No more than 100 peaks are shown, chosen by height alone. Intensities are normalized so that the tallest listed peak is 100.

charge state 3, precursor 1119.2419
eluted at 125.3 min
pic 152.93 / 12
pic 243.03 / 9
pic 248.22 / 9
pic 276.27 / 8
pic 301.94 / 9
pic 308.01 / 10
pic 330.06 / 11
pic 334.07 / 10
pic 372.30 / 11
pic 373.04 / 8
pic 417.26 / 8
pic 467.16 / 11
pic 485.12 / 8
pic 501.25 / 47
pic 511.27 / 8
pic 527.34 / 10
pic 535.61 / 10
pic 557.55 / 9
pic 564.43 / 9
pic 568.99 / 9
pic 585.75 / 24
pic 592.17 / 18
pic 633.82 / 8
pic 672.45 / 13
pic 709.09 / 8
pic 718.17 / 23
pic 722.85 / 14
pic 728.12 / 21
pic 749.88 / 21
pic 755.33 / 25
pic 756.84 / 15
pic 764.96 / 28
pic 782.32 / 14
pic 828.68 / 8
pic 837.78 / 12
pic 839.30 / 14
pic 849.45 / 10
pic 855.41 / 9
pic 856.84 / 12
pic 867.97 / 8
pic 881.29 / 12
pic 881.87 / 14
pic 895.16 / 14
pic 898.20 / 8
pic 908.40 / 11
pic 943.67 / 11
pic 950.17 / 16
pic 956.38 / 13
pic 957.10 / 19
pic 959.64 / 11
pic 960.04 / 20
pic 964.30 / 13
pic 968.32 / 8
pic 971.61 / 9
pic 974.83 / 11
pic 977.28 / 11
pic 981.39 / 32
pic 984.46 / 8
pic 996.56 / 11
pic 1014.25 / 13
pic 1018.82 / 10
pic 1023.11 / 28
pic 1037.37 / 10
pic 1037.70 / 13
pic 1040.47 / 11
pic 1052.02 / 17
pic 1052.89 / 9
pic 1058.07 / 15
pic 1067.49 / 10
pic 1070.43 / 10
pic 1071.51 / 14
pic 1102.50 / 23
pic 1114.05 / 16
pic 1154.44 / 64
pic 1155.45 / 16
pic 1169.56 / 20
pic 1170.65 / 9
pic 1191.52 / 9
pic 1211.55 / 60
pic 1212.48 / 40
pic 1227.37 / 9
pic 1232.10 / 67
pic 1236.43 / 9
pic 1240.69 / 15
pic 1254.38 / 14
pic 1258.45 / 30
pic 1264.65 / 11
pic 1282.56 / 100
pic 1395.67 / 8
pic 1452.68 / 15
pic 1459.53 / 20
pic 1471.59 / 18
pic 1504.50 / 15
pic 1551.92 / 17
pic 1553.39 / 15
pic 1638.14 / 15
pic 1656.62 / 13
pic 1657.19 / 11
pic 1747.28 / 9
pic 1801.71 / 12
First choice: ATGAVKLNEADVAFDDTANGIAGPVTLQDQVVR
Estimated confidence: good
Mods: none | Monoisotopic mass: 3354.7056 Da | Error: -0.5 ppm | Bond coverage: 11 of 32 | Organism: Cupriavidus necator | Neutral mass: 3354.704 Da | Residues whose order the peaks leave open: A1-N8, A10-D11, F14-N19, P24-D29, Q30-R33
Assigned peaks: 501.25 is y4+, 511.27 is b6-NH3+, 535.61 is b11++, 755.33 is b8+, 981.39 is b20++, 1037.70 is b21++, 1040.47 is y9-NH3+, 1070.43 is b11+, 1154.44 is y10+, 1155.45 is y10+ isotope, 1169.56 is b12+, 1170.65 is b12+ isotope, 1211.55 is y11+, 1212.48 is y11+ isotope, 1236.43 is y24++, 1240.69 is b13+, 1282.56 is y12+, 1395.67 is y13+, 1452.68 is y14+

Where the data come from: The sample originates from Cupriavidus necator H16. Conditions of this sample: strain: H16 (ATCC 17699); material: cell pellet; medium: defined minimal medium DSM 55 modified. Digest: trypsin. Acquisition instrument: Orbitrap Fusion Lumos. Fragment tolerance: 0.5 m/z.